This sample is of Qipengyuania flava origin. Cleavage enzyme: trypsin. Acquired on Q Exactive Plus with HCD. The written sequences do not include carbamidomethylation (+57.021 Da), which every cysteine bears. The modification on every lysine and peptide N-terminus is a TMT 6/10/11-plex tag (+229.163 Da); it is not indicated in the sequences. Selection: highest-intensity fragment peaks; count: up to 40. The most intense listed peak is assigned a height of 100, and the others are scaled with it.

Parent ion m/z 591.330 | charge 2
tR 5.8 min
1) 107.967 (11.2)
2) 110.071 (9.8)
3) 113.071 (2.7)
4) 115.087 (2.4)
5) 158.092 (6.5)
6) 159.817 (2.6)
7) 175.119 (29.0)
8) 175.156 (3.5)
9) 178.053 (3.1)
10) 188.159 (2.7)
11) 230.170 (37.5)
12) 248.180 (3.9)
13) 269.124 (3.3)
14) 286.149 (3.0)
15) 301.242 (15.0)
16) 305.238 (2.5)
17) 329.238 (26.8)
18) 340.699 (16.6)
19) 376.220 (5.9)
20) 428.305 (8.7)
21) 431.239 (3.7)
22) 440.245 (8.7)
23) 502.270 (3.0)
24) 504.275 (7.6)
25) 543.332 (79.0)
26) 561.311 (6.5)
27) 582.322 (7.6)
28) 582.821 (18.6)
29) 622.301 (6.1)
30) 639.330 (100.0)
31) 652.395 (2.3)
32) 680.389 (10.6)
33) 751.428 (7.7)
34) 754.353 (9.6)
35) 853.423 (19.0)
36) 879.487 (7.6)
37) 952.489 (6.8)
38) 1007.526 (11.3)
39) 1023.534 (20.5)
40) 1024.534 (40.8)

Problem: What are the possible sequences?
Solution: VVDHAQQR
P(correct): 99%

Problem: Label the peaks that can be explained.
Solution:
110.071 imm H
158.092 y1-17
175.119 y1
230.170 intact tag
286.149 y2-17
301.242 a1
329.238 b1
340.699 b4(2+)
376.220 b5(2+)
428.305 b2
431.239 y3
440.245 b6(2+)
502.270 y4
504.275 b7(2+)
543.332 b3
582.322 prec-18(2+)
582.821 prec-17(2+)
622.301 y5-17
639.330 y5
652.395 a4
680.389 b4
751.428 b5
754.353 y6
853.423 y7
879.487 b6